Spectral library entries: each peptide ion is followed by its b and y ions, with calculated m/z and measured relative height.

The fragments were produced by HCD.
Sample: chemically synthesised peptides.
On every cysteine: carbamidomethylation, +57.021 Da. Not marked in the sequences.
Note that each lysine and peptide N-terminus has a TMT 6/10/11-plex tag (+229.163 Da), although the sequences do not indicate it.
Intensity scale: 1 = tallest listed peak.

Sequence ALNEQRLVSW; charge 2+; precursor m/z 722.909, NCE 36
205.097 <0.24> <y1>
292.129 <0.41> <y2>
301.207 <0.70> <b1>
414.291 <0.42> <b2>
471.272 <0.76> <b6^2>
527.814 <0.34> <b7^2>
528.334 <0.55> <b3>
577.348 <0.45> <b8^2>
620.864 <0.36> <b9^2>
657.377 <1.00> <b4>
660.383 <0.10> <y5>
785.435 <0.33> <b5>
788.441 <0.74> <y6>
917.484 <0.13> <y7>
941.537 <0.05> <b6>
1031.527 <0.35> <y8>
1054.621 <0.05> <b7>
1144.611 <0.47> <y9>
1153.689 <0.03> <b8>

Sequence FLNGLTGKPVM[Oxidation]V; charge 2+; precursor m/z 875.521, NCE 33
265.122 <0.01> <y2>
364.190 <0.01> <y3>
377.239 <0.06> <b1>
461.243 <0.03> <y4>
490.323 <0.04> <b2>
604.366 <0.03> <b3>
645.403 <0.14> <b8^2>
661.387 <0.02> <b4>
693.929 <0.01> <b9^2>
743.463 <0.10> <b10^2>
774.471 <0.03> <b5>
816.981 <0.03> <b11^2>
818.501 <0.01> <y5>
875.519 <1.00> <b6>
932.540 <0.01> <b7>
976.570 <0.02> <y7>
1089.654 <0.01> <y8>
1146.675 <0.01> <y9>
1260.718 <0.01> <y10>
1289.798 <0.02> <b8>
1373.802 <0.01> <y11>

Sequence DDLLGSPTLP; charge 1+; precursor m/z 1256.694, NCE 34
345.197 <0.05> <b1>
427.255 <0.06> <y4>
460.224 <0.24> <b2>
573.308 <0.20> <b3>
686.392 <0.40> <b4>
743.414 <0.26> <b5>
830.446 <1.00> <b6>
927.498 <0.02> <b7>
1028.546 <0.35> <b8>
1141.630 <0.84> <b9>

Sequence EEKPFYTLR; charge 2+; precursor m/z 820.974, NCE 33
175.119 <1.00> <y1>
288.203 <0.12> <y2>
359.213 <0.34> <b1>
389.251 <0.12> <y3>
488.255 <0.37> <b2>
545.321 <0.17> <b5^2>
552.314 <0.07> <y4>
577.350 <0.67> <y7^2>
626.853 <0.34> <b6^2>
641.871 <0.51> <y8^2>
677.376 <0.45> <b7^2>
699.382 <0.06> <y5>
733.918 <0.42> <b8^2>
796.435 <0.62> <y6>
845.513 <0.46> <b3>
1089.635 <0.06> <b5>
1153.693 <0.21> <y7>
1252.698 <0.09> <b6>
1282.736 <0.18> <y8>
1353.745 <0.11> <b7>
1466.830 <0.26> <b8>

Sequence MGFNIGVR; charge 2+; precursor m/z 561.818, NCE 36
175.119 <0.95> <y1>
274.187 <0.04> <y2>
331.209 <0.08> <y3>
361.211 <0.20> <b1>
418.232 <0.15> <b2>
444.293 <0.08> <y4>
558.336 <0.05> <y5>
565.301 <0.25> <b3>
679.344 <1.00> <b4>
705.404 <0.05> <y6>
762.426 <0.45> <y7>
792.428 <0.27> <b5>
849.449 <0.75> <b6>
948.517 <0.28> <b7>

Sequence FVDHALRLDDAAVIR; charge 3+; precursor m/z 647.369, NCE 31
175.119 <0.19> <y1>
288.203 <0.01> <y2>
364.700 <0.10> <b4^2>
377.239 <0.04> <b1>
400.219 <0.07> <b5^2>
456.761 <0.02> <b6^2>
476.307 <0.02> <b2>
529.346 <0.28> <y5>
534.811 <0.04> <b7^2>
571.338 <0.01> <y10^2>
591.334 <0.61> <b3>
606.857 <0.02> <y11^2>
644.373 <0.13> <y6>
648.867 <0.16> <b9^2>
675.386 <1.00> <y12^2>
706.380 <0.31> <b10^2>
728.393 <0.02> <b4>
732.900 <0.02> <y13^2>
741.899 <0.06> <b11^2>
759.400 <0.04> <y7>
777.417 <0.18> <b12^2>
782.434 <0.04> <y14^2>
799.430 <0.01> <b5>
826.952 <0.14> <b13^2>
872.484 <0.05> <y8>
883.494 <0.06> <b14^2>

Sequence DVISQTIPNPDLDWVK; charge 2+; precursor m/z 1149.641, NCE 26
345.197 <0.07> <b1>
376.276 <0.26> <y1>
444.266 <0.11> <b2>
475.344 <0.08> <y2>
557.350 <0.23> <b3>
644.382 <0.10> <b4>
656.859 <0.01> <y9^2>
661.423 <0.45> <y3>
772.440 <0.15> <b5>
776.450 <0.06> <y4>
873.488 <0.31> <b6>
889.534 <0.17> <y5>
986.572 <1.00> <b7>
1083.625 <0.02> <b8>
1101.614 <0.16> <y7>
1197.668 <0.11> <b9>
1215.657 <0.03> <y8>
1294.720 <0.01> <b10>
1312.710 <0.77> <y9>
1409.747 <0.05> <b11>
1425.794 <0.06> <y10>
1526.842 <0.03> <y11>
1637.858 <0.05> <b13>
1741.932 <0.02> <y13>

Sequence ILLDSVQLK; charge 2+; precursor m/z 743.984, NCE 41
343.254 <1.00> <b1>
376.276 <0.65> <y1>
456.338 <0.72> <b2>
489.360 <0.42> <y2>
569.422 <0.25> <b3>
617.418 <0.43> <y3>
684.449 <0.80> <b4>
716.487 <0.12> <y4>
771.481 <0.44> <b5>
803.519 <0.46> <y5>
870.550 <0.20> <b6>
918.546 <0.26> <y6>
998.608 <0.29> <b7>
1031.630 <0.21> <y7>
1111.692 <0.07> <b8>
1144.714 <0.24> <y8>

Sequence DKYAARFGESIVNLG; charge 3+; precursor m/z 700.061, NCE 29
189.123 <0.23> <y2>
303.166 <0.08> <y3>
345.197 <0.04> <b1>
748.917 <0.06> <b9^2>
792.433 <0.27> <b10^2>
848.975 <0.56> <b11^2>
877.494 <0.04> <y14^2>
898.509 <0.58> <b12^2>
955.530 <1.00> <b13^2>

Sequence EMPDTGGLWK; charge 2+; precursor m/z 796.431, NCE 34
359.213 <1.00> <b1>
376.276 <0.49> <y1>
490.253 <0.79> <b2>
551.808 <0.04> <y8^2>
562.355 <0.32> <y2>
587.306 <0.02> <b3>
617.329 <0.03> <y9^2>
675.439 <0.05> <y3>
702.333 <0.43> <b4>
732.461 <0.08> <y4>
789.482 <0.13> <y5>
803.381 <0.07> <b5>
860.402 <0.04> <b6>
890.530 <0.35> <y6>
917.424 <0.08> <b7>
1005.557 <0.05> <y7>
1030.508 <0.10> <b8>
1102.609 <0.35> <y8>
1216.587 <0.04> <b9>
1233.650 <0.08> <y9>

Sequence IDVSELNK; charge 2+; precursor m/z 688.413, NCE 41
343.254 <0.23> <b1>
376.276 <0.24> <y1>
458.281 <1.00> <b2>
490.319 <0.22> <y2>
557.350 <0.19> <b3>
603.403 <0.17> <y3>
644.382 <0.19> <b4>
732.445 <0.06> <y4>
773.424 <0.32> <b5>
819.477 <0.13> <y5>
886.508 <0.09> <b6>
918.546 <0.09> <y6>
1000.551 <0.06> <b7>
1033.573 <0.08> <y7>

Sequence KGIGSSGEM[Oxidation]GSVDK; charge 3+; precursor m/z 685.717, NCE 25
376.276 <0.86> <y1>
379.270 <0.14> <b3^2>
441.234 <0.14> <y6^2>
491.303 <0.57> <y2>
494.813 <0.14> <b6^2>
587.845 <0.57> <b8^2>
590.371 <0.29> <y3>
661.363 <0.57> <b9^2>
689.874 <0.14> <b10^2>
733.390 <0.43> <b11^2>
734.425 <0.43> <y5>
782.924 <0.57> <b12^2>
840.437 <1.00> <b13^2>
881.460 <0.29> <y6>